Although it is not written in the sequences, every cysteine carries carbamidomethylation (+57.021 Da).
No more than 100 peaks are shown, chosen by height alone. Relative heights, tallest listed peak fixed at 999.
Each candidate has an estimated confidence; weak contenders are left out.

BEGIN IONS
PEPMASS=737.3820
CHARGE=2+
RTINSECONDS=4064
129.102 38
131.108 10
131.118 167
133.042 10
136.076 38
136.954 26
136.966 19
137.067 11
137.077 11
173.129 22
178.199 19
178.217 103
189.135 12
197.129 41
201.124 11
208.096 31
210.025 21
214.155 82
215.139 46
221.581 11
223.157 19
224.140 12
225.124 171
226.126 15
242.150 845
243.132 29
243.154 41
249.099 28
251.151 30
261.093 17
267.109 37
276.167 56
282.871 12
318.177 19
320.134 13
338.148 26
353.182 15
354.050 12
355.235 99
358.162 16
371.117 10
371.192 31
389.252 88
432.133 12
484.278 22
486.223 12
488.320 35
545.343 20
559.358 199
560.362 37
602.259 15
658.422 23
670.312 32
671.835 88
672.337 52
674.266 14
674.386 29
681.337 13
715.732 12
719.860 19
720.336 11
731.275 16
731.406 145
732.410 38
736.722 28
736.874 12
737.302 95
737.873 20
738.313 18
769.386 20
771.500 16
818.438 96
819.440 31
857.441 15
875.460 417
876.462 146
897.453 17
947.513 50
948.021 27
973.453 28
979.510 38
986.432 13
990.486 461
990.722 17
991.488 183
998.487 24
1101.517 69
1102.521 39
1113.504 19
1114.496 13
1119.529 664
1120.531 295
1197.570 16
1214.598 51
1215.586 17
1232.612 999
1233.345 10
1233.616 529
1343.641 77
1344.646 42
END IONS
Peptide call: IQIEDGSGDAVLSR[Methyl] 90%
Elemental formula: C61H104N18O24
Error: +1.6 ppm
Bonds covered: 12 of 13
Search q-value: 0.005
Assigned peaks:
mz,ion
173.129,int(LS-CO)
189.135,y1
201.124,int(LS)
214.155,a2
224.140,b2-H2O
225.124,b2-NH3
226.126,b2-NH3 M+1
242.150,b2
243.154,b2 M+1
276.167,y2
353.182,int(QIE-H2O)
355.235,b3
358.162,int(IED)
371.192,int(QIE)
389.252,y3
484.278,b4
486.223,int(QIED)
488.320,y4
559.358,y5
560.362,y5 M+1
671.835,y13-H2O++
672.337,y13-H2O++ M+1
674.386,y6
731.406,y7
732.410,y7 M+1
818.438,y8
819.440,y8 M+1
857.441,y9-H2O
875.460,y9
876.462,y9 M+1
973.453,y10-NH3
990.486,y10
991.488,y10 M+1
1101.517,y11-H2O
1102.521,y11-H2O M+1
1119.529,y11
1120.531,y11 M+1
1214.598,y12-H2O
1215.586,y12-NH3
1232.612,y12
1233.616,y12 M+1
1343.641,y13-NH3
1344.646,y13-NH3 M+1

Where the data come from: Organism of origin: Macaca mulatta. Sample details: material: depleted plasma; health: cortical injury of primary motor cortex; time: 14 days after injury (before second infusion). The proteins had been digested by trypsin. Acquisition details: instrument Orbitrap Fusion Lumos, fragmentation HCD.